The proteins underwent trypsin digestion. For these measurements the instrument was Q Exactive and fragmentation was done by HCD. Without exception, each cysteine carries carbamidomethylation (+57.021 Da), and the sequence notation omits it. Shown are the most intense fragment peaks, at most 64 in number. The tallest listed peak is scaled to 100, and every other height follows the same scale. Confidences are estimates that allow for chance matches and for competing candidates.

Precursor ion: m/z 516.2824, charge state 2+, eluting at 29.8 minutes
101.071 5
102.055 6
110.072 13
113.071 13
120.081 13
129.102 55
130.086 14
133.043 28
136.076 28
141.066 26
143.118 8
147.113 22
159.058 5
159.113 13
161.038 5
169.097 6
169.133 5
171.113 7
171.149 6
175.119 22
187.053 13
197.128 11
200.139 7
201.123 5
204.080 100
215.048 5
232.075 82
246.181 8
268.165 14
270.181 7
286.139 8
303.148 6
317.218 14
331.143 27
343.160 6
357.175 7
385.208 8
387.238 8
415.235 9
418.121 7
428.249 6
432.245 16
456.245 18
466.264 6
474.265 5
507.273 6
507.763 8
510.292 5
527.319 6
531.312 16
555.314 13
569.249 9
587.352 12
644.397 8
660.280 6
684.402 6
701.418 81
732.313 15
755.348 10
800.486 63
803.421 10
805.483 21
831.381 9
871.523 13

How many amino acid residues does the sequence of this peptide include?
Its length is 10 residues.

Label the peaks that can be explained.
{"y1-H2O": 129.102, "y1-NH3": 130.086, "a1": 133.043, "internal-AV-CO": 143.118, "y1": 147.113, "internal-AV": 171.113, "a2": 204.080, "b2": 232.075, "y2": 246.181, "internal-VGL": 270.181, "internal-VDA": 286.139, "a3": 303.148, "y3": 317.218, "b3": 331.143, "internal-GLVD": 385.208, "y4": 432.245, "p-H2O²⁺": 507.273, "p-NH3²⁺": 507.763, "y5": 531.312, "y6": 644.397, "y7": 701.418, "y8": 800.486, "y9": 871.523}

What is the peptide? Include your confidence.
CAVGLVDAVK (confident)

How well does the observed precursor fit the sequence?
Calculation gives m/z 516.2813, hence an error of +2.1 ppm.

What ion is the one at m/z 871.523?
The signal at m/z 871.523 corresponds to y9, namely the last 9 residues (AVGLVDAVK), charge 1+.

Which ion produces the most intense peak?
The ion observed at m/z 204.080 is a2. It represents the first 2 residues (CA), charge 1+, minus CO.